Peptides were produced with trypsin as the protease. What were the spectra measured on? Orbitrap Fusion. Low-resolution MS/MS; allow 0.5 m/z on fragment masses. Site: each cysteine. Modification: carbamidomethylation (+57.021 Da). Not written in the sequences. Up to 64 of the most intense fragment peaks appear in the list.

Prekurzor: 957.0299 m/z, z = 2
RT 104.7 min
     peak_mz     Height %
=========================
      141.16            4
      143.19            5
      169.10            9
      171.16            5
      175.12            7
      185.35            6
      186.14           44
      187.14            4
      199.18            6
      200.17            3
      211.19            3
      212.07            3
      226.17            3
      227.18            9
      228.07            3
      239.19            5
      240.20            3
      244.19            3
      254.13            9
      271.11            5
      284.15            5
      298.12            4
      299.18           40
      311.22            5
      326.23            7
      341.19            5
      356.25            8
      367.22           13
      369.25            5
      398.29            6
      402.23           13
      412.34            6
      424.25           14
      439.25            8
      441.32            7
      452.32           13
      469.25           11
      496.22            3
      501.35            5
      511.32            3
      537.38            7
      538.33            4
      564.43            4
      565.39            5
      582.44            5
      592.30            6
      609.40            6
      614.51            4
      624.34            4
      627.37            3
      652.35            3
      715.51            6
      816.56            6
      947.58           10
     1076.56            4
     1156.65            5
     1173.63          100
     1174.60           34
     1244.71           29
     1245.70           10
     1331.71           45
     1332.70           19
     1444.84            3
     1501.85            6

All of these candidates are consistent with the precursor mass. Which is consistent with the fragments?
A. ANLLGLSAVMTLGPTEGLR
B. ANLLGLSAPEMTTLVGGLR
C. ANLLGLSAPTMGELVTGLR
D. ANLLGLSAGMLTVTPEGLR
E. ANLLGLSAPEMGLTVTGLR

B fits best.

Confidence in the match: 99%
Annotation:
175.12,y(1)
402.23,y(4)
501.35,y(5)
614.51,y(6)
715.51,y(7)
816.56,y(8)
947.58,y(9)
1076.56,y(10)
1173.63,y(11)
1244.71,y(12)
1331.71,y(13)
1444.84,y(14)
1501.85,y(15)
186.14,b(2)
299.18,b(3)
412.34,b(4)
469.25,b(5)
582.44,b(6)
1156.65,y(11)-NH3
169.10,b(2)-NH3
452.32,b(5)-NH3
564.43,b(6)-H2O
565.39,b(6)-NH3
652.35,b(7)-NH3
441.32,a(5)
1174.60,y(11) iso1
1245.70,y(12) iso1
1332.70,y(13) iso1